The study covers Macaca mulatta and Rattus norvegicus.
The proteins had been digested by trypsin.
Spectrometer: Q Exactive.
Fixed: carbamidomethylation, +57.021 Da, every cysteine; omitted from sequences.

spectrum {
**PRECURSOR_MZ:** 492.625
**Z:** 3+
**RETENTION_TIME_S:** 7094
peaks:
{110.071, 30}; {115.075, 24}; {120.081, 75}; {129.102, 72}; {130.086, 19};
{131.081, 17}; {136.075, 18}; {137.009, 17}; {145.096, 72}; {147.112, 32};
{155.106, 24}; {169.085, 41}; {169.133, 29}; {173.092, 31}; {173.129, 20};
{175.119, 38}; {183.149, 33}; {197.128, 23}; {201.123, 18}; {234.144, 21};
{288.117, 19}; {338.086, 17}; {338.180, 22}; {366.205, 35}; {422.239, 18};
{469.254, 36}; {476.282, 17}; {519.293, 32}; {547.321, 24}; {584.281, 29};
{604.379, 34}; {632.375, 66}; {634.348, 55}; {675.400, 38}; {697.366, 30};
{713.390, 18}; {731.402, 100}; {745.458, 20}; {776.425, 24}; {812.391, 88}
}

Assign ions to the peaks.
175.119	y1
183.149	a2
366.205	y7²⁺
422.239	b5
476.282	y4
519.293	b6
547.321	y5
604.379	a7
632.375	b7
634.348	y6
713.390	y7-H2O
731.402	y7
745.458	b8

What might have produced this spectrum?
LPPGGPLLPSASLTR (99%)

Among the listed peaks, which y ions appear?
y1, y4, y5, y6 and y7.

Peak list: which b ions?
b5, b6, b7 and b8.

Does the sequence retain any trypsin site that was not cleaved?
None were missed.